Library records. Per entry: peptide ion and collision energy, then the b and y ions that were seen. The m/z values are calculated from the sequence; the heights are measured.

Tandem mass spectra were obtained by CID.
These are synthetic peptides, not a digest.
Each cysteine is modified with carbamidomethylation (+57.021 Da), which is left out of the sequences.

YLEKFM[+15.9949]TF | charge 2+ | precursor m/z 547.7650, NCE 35
    931.459 0.03 (y7)
    929.444 0.65 (b7)
    828.396 0.26 (b6)
    818.375 1.00 (y6)
    689.333 0.24 (y5)
    681.361 0.06 (b5)
    561.238 0.06 (y4)
    534.292 0.12 (b4)
    466.233 0.24 (y7^2)
    465.225 0.82 (b7^2)
    414.169 0.06 (y3)
    406.197 0.15 (b3)
    345.170 0.06 (y5^2)
    341.184 0.03 (b5^2)
    277.155 0.50 (b2)
    267.650 0.06 (b4^2)
    267.134 0.26 (y2)
    166.086 0.24 (y1)

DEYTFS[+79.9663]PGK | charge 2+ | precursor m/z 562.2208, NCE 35
    977.329 0.03 (b8)
    879.365 1.00 (y7)
    823.255 0.04 (b6)
    716.302 0.55 (y6)
    656.256 0.10 (b5)
    615.254 0.39 (y5)
    509.188 0.29 (b4)
    504.707 0.41 (y8^2)
    468.185 0.49 (y4)
    440.186 0.12 (y7^2)
    408.140 0.27 (b3)
    358.654 0.03 (y6^2)
    301.187 0.27 (y3)
    245.077 0.61 (b2)
    234.596 0.02 (y4^2)
    204.134 0.02 (y2)

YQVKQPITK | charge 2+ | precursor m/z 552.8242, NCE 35
    958.536 0.12 (b8)
    941.578 0.03 (y8)
    857.488 0.19 (b7)
    813.519 1.00 (y7)
    714.451 0.55 (y6)
    647.351 0.17 (b5)
    586.356 0.17 (y5)
    519.293 0.04 (b4)
    479.771 0.04 (b8^2)
    471.293 0.08 (y8^2)
    458.297 0.31 (y4)
    407.263 0.06 (y7^2)
    391.198 0.18 (b3)
    372.706 0.03 (b6^2)
    361.245 0.01 (y3)
    357.729 0.01 (y6^2)
    292.129 0.63 (b2)
    248.160 0.15 (y2)

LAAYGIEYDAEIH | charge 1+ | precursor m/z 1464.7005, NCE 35
    1351.616 0.03 (y12)
    1309.631 0.55 (b12)
    1280.579 0.36 (y11)
    1209.542 0.24 (y10)
    1196.547 1.00 (b11)
    1067.504 0.29 (b10)
    1046.479 0.20 (y9)
    996.467 0.31 (b9)
    989.457 0.06 (y8)
    881.440 0.14 (b8)
    876.373 0.19 (y7)
    747.331 0.26 (y6)
    718.377 0.12 (b7)
    589.334 0.06 (b6)
    584.267 0.05 (y5)
    476.250 0.03 (b5)
    469.241 0.08 (y4)

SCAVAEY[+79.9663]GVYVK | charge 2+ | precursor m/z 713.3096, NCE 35
    1279.506 0.09 (b11)
    1180.438 0.06 (b10)
    1178.549 0.21 (y10)
    1107.512 0.27 (y9)
    1017.375 0.10 (b9)
    1008.444 1.00 (y8)
    937.407 0.22 (y7)
    918.306 0.03 (b8)
    861.285 0.06 (b7)
    808.364 0.18 (y6)
    669.794 0.16 (y11^2)
    618.255 0.08 (b6)
    589.778 0.04 (y10^2)
    565.334 0.13 (y5)
    554.260 0.11 (y9^2)
    508.313 0.03 (y4)
    504.726 0.02 (y8^2)
    489.213 0.10 (b5)
    469.207 0.02 (y7^2)
    418.175 0.22 (b4)
    409.245 0.08 (y3)
    404.686 0.01 (y6^2)
    319.107 0.26 (b3)
    248.070 0.05 (b2)
    246.181 0.02 (y2)

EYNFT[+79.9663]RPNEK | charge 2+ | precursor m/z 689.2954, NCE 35
    1231.478 0.09 (b9)
    1085.478 0.06 (y8)
    988.392 0.03 (b7)
    971.435 0.07 (y7)
    891.340 0.14 (b6)
    824.366 0.13 (y6)
    735.239 0.02 (b5)
    643.352 0.92 (y5)
    624.774 0.82 (y9^2)
    616.243 0.06 (b9^2)
    554.225 0.05 (b4)
    543.242 0.56 (y8^2)
    494.700 0.28 (b7^2)
    487.251 1.00 (y4)
    486.221 0.10 (y7^2)
    446.173 0.03 (b6^2)
    412.687 0.09 (y6^2)
    407.156 0.35 (b3)
    390.198 0.14 (y3)
    322.180 0.03 (y5^2)
    293.113 0.03 (b2)
    276.155 0.09 (y2)

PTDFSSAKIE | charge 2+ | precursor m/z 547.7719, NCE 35
    997.484 0.26 (y9)
    947.483 0.25 (b9)
    896.436 0.74 (y8)
    834.399 0.69 (b8)
    781.409 0.38 (y7)
    706.304 0.26 (b7)
    635.267 0.20 (b6)
    634.341 0.67 (y6)
    499.245 0.09 (y9^2)
    474.245 1.00 (b9^2)
    461.203 0.37 (b4)
    460.277 0.38 (y4)
    417.703 0.34 (b8^2)
    391.208 0.05 (y7^2)
    389.239 0.24 (y3)
    314.135 0.34 (b3)
    261.145 0.28 (y2)
    199.108 0.17 (b2)

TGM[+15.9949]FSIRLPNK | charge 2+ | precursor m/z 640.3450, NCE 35
    1133.577 0.33 (b10)
    1019.534 0.11 (b9)
    974.578 0.56 (y8)
    922.482 1.00 (b8)
    827.510 0.67 (y7)
    809.397 0.56 (b7)
    740.478 0.33 (y6)
    627.394 0.56 (y5)
    589.821 0.22 (y10^2)
    567.292 0.11 (b10^2)
    561.310 0.56 (y9^2)
    510.271 0.11 (b9^2)
    471.293 0.33 (y4)
    358.208 0.67 (y3)
    306.112 0.11 (b3)

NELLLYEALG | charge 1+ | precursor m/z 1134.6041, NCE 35
    1059.572 1.00 (b9)
    946.488 0.37 (b8)
    875.451 0.09 (b7)
    746.408 0.04 (b6)
    583.345 0.03 (b5)